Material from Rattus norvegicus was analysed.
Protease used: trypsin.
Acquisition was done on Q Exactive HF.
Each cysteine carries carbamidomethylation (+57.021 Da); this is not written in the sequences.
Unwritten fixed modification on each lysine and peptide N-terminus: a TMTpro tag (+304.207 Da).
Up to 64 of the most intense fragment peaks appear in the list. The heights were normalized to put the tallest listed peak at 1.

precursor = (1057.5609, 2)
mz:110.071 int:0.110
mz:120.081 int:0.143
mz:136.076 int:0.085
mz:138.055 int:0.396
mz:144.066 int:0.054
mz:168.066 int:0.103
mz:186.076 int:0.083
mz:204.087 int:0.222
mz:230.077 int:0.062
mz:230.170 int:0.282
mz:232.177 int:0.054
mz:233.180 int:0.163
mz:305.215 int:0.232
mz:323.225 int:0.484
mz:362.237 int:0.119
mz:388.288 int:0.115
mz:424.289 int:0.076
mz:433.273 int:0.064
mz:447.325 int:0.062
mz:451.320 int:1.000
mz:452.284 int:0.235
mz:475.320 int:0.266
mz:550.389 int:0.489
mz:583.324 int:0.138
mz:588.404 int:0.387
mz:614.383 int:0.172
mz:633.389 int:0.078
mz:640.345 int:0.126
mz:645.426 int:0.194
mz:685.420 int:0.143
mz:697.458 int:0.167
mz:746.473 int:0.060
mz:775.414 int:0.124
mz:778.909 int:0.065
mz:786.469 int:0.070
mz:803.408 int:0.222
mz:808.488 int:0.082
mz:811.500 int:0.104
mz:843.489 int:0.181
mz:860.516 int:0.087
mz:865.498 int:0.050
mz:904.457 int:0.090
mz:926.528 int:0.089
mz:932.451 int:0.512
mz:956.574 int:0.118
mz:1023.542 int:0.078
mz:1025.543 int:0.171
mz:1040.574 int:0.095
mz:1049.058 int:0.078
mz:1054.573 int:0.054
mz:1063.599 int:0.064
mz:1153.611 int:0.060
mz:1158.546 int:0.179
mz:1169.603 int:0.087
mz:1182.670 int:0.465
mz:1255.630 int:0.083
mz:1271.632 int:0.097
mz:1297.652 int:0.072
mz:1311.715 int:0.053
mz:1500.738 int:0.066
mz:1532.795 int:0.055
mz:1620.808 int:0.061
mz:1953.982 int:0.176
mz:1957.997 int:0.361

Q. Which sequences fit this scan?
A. FMGYEPELGTAYK (99%)

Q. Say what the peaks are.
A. immonium F at 120.081; immonium Y at 136.076; whole tag at 305.215; a1 at 424.289; y1 at 451.320; b1 at 452.284; b2 at 583.324; y2 at 614.383; b3 at 640.345; y3 at 685.420; a4 at 775.414; y4 at 786.469; b4 at 803.408; y5 at 843.489; a5 at 904.457; b5 at 932.451; y6 at 956.574; b7 at 1158.546; y8 at 1182.670; b8 at 1271.632; y9 at 1311.715; b11 at 1500.738